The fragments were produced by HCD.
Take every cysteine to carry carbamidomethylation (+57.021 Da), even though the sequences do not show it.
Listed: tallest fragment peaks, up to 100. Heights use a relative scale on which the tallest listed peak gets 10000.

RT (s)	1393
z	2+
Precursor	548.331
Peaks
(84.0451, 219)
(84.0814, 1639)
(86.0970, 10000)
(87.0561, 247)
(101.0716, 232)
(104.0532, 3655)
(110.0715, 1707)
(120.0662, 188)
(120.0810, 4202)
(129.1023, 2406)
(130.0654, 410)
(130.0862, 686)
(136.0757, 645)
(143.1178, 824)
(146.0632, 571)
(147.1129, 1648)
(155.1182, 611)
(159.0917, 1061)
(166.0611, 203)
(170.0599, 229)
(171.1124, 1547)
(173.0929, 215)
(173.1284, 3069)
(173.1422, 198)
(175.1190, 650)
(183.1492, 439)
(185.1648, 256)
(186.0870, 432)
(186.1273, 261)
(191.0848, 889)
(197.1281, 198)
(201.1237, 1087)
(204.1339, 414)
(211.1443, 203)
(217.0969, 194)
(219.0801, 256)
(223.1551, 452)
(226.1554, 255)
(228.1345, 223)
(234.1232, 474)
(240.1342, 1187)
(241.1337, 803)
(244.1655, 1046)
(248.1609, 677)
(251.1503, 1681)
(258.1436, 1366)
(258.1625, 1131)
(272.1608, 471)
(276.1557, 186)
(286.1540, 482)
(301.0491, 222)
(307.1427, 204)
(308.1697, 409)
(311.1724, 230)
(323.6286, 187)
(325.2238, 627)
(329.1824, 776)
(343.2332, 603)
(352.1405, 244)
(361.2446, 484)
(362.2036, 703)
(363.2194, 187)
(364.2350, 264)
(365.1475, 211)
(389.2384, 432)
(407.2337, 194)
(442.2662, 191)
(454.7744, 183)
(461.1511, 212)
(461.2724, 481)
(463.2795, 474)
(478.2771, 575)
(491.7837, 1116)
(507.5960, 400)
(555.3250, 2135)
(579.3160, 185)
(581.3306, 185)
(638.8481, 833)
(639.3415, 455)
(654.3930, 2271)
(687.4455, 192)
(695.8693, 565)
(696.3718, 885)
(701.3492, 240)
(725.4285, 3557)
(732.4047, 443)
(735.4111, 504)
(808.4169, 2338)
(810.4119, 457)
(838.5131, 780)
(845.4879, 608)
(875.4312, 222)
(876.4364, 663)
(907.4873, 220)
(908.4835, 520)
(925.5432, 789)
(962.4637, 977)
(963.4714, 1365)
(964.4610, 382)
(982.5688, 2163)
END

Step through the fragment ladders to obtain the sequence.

A precursor at m/z 548.331 with charge 2+ means a neutral mass of 1094.647 Da.

y ladder as read from the C-terminus, with water plus a proton (19.018) as the base:
y1 147.1129: +128.0951 = K
y2 248.1609: +101.0480 = T
y3 361.2446: +113.0837 = L/I
y5 555.3250: +194.0804 = a gap that fits G + H (order open)
y6 654.3930: +99.0680 = V
y7 725.4285: +71.0355 = A
y8 838.5131: +113.0846 = L/I
y9 925.5432: +87.0301 = S
y10 982.5688: +57.0256 = G
From the last y ion to the intact peptide (MH+): 113.09 = L/I

The b-ion series, read from the N-terminus, with a start of 1.007 (one proton):
b2 171.1124: +170.1051 = a gap that fits A + V, or G + L/I (order open)
b3 258.1436: +87.0312 = S
b5 442.2662: +184.1226 = a gap that fits A + L/I (order open)
b? 735.4111: +293.1449 = a gap that fits H + R (order open)
MH+ - H2O - last b ion: 342.23 = an open gap

Together the steps give LGSLAV[194.0804]LTK, with each open stretch written as its mass. L is written for L/I.

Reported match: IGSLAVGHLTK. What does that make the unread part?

GH accounts for the 194.0804 gap (calc. 194.080).
The peptide's calculated mass is 1094.645 Da.

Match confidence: confident, 99%
Annotated peaks:
- 84.08: Imm-K-NH3
- 86.10: Imm-L/I
- 110.07: Imm-H
- 129.10: y_1-H2O
- 130.09: y_1-NH3
- 143.12: a_2
- 147.11: y_1
- 171.11: b_2
- 173.13: SL-CO internal
- 201.12: SL internal
- 223.16: HL-CO internal
- 228.13: AVG internal
- 240.13: b_3-H2O
- 248.16: y_2
- 251.15: HL internal
- 258.14: b_3
- 272.16: SLA internal
- 308.17: GHL internal
- 329.18: GSLA internal
- 343.23: y_3-H2O
- 361.24: y_3
- 363.22: y_7^2
- 442.27: b_5
- 463.28: y_9^2
- 491.78: y_10^2
- 555.33: y_5
- 654.39: y_6
- 725.43: y_7
- 735.41: b_8
- 838.51: y_8
- 925.54: y_9
- 982.57: y_10